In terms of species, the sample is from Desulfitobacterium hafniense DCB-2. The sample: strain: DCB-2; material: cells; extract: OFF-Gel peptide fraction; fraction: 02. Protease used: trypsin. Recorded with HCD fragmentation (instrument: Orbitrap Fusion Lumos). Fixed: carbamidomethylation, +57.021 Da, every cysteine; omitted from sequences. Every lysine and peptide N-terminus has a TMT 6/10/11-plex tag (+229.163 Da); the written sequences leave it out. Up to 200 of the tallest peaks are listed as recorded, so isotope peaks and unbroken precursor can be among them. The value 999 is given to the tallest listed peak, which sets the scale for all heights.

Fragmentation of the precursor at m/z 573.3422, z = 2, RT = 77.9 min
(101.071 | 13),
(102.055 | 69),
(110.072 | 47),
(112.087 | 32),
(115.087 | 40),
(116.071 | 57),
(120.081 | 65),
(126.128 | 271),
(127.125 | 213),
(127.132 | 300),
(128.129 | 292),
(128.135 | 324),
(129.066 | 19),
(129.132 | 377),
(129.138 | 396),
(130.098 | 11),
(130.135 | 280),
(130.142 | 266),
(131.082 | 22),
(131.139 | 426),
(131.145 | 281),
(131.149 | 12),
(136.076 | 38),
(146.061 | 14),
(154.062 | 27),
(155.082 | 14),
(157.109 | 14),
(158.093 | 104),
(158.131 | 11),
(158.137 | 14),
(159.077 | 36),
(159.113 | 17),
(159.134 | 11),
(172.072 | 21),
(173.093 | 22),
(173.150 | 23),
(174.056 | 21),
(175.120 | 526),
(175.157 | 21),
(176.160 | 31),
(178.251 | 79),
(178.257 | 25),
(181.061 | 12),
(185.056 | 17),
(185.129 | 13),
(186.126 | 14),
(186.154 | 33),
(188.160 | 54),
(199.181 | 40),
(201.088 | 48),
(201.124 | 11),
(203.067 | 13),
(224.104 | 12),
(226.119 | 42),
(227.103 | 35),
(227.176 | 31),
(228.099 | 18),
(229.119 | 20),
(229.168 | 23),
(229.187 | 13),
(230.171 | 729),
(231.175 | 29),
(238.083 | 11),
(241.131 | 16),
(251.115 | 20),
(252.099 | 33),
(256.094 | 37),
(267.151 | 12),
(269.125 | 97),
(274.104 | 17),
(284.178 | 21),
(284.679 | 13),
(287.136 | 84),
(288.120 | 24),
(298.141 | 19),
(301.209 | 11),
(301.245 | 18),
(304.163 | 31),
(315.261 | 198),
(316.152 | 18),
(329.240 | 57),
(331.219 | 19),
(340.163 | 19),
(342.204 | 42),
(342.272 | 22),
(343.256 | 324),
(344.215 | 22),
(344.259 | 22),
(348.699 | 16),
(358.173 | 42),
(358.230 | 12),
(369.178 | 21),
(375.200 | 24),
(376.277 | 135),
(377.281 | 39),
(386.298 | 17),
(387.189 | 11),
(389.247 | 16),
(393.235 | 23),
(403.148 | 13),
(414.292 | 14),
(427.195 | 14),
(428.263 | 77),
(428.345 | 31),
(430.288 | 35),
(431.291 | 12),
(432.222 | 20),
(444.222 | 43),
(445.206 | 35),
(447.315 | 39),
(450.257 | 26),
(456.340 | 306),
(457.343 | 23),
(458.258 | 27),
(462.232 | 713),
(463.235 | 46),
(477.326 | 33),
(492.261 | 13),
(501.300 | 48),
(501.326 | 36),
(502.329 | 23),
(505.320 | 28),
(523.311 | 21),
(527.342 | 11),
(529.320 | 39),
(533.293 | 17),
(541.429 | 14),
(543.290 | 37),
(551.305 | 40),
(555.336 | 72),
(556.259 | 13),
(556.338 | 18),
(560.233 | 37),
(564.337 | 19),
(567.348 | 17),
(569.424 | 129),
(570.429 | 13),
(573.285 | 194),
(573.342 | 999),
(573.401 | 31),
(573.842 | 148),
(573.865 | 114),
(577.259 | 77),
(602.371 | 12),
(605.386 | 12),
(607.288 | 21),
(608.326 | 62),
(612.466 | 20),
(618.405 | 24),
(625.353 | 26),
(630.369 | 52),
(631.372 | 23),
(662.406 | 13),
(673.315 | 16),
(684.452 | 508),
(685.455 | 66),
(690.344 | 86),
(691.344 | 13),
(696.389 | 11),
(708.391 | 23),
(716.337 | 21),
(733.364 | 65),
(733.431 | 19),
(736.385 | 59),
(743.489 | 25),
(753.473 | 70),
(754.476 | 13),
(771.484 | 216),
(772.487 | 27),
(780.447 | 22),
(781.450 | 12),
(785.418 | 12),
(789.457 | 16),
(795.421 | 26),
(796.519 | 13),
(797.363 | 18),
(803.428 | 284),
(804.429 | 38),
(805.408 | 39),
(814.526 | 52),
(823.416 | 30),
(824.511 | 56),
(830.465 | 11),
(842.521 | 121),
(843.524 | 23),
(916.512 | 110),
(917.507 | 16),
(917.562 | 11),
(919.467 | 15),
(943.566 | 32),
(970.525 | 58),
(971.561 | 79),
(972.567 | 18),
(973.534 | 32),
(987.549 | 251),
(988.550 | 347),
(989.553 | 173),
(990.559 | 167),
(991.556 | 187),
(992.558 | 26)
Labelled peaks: 175.120 [y1 +R]; 304.163 [y2 +E]; 375.200 [y3 +A]; 462.232 [y4 +S]; 577.259 [y5 +D]; 690.344 [y6 +I]; 803.428 [y7 +L]; 343.256 [b1 +I]; 456.340 [b2 +L]; 569.424 [b3 +I]; 684.452 [b4 +D]; 771.484 [b5 +S]; 842.521 [b6 +A]; 971.561 [b7 +E]; 157.109 [y1-H2O]; 158.093 [y1-NH3]; 287.136 [y2-NH3]; 358.173 [y3-NH3]; 444.222 [y4-H2O]; 445.206 [y4-NH3]; 560.233 [y5-NH3]; 673.315 [y6-NH3]; 785.418 [y7-H2O]; 753.473 [b5-H2O]; 824.511 [b6-H2O]; 315.261 [a1]; 428.345 [a2]; 541.429 [a3]; 743.489 [a5]; 814.526 [a6]; 943.566 [a7]; 564.337 [precursor-H2O++]; 573.342 [precursor++]; 131.082 [internal SA-CO]; 159.077 [internal SA]; 173.093 [internal AE-CO]; 185.056 [internal DS-H2O]; 199.181 [internal LI-CO]; 201.088 [internal AE]; 201.124 [internal ID-CO]; 203.067 [internal DS]; 227.176 [internal LI]; 229.119 [internal ID]; 256.094 [internal DSA-H2O]; 274.104 [internal DSA]; 288.120 [internal SAE]; 298.141 [internal IDS-H2O]; 316.152 [internal IDS]; 342.204 [internal LID]; 387.189 [internal IDSA]; 403.148 [internal DSAE]; 102.055 [imm. E]; 112.087 [imm. R-NH3]; 230.171 [intact tag]; 126.128 [reporter ion]; 127.125 [reporter ion]; 127.132 [reporter ion]; 128.129 [reporter ion]; 128.135 [reporter ion]; 129.132 [reporter ion]; 129.138 [reporter ion]; 130.135 [reporter ion]; 130.142 [reporter ion]; 131.139 [reporter ion]; 131.145 [reporter ion]; 131.149 [reporter ion]; 231.175 [intact tag isotope]; 344.259 [b1 isotope]; 457.343 [b2 isotope]; 463.235 [y4 isotope]; 570.429 [b3 isotope]; 573.842 [precursor++ isotope]; 685.455 [b4 isotope]; 691.344 [y6 isotope]; 754.476 [b5-H2O isotope]; 772.487 [b5 isotope]; 804.429 [y7 isotope]; 843.524 [b6 isotope]; 972.567 [b7 isotope]
Top candidate: ILIDSAER
Est. probability: 99%
Also possible: none
Elemental formula: C47[13C]4H89N12[15N]O16
Theoretical neutral mass: 1144.6655 Da
Observed mass: 1144.670 Da